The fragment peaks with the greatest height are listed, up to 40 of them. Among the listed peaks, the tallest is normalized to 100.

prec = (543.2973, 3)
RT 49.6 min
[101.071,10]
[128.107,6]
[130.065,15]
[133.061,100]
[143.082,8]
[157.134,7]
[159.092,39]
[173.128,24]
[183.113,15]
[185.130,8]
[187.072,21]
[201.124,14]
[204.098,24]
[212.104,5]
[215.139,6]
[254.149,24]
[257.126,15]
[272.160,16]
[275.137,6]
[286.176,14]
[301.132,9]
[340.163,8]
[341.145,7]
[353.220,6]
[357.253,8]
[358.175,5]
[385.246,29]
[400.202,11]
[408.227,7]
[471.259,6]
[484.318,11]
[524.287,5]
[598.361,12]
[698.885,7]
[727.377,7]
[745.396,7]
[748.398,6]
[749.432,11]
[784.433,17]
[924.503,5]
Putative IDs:
  VTALVNWVQQTLAAN [confident, 99%]
Modifications: none; Molecular formula: C73H118N20O22; Calculated monoisotopic mass: 1626.8730 Da; Precursor mass error: -1.8 ppm; Bond coverage: 10 of 14; Protein: Chymotrypsinogen A (P00766); Residues: 231-245; Taxon: Bos taurus; Observed mass: 1626.870 Da
Labelled peaks: 101.071 [imm. Q] | 133.061 [y1] | 143.082 [int(AA)] | 157.134 [int(AL-28)] | 159.092 [imm. W] | 173.128 [a2] | 183.113 [b2-18] | 185.130 [int(AL)] | 187.072 [y2-17] | 201.124 [b2] | 204.098 [y2] | 215.139 [int(TL)] | 254.149 [b3-18] | 257.126 [y3-18] | 272.160 [b3] | 275.137 [y3] | 286.176 [int(TAL)] | 301.132 [int(NW)] | 340.163 [int(QQT-18)] | 357.253 [a4] | 358.175 [int(QQT)] | 385.246 [b4] | 400.202 [int(VNW)] | 471.259 [y5-18] | 484.318 [b5] | 598.361 [b6] | 727.377 [y7-18] | 745.396 [y7] | 784.433 [b7]

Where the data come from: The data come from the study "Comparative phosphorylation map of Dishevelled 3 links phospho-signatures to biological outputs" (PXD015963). The origin of the sample is Homo sapiens. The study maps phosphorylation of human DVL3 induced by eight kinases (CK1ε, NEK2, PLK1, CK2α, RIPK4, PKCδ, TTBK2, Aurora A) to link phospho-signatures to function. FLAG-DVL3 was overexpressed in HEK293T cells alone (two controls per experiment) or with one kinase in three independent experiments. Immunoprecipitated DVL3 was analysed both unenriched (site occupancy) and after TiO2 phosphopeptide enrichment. Recorded for this sample: strain: HEK293T; material: cells, anti-FLAG immunoprecipitate (DVL3 gel band); genotype: FLAG-DVL3 overexpression; treatment: PLK1 co-expression; extract: unenriched digest. Digestion protease: trypsin. How were the spectra acquired? On LTQ Orbitrap Elite, using HCD.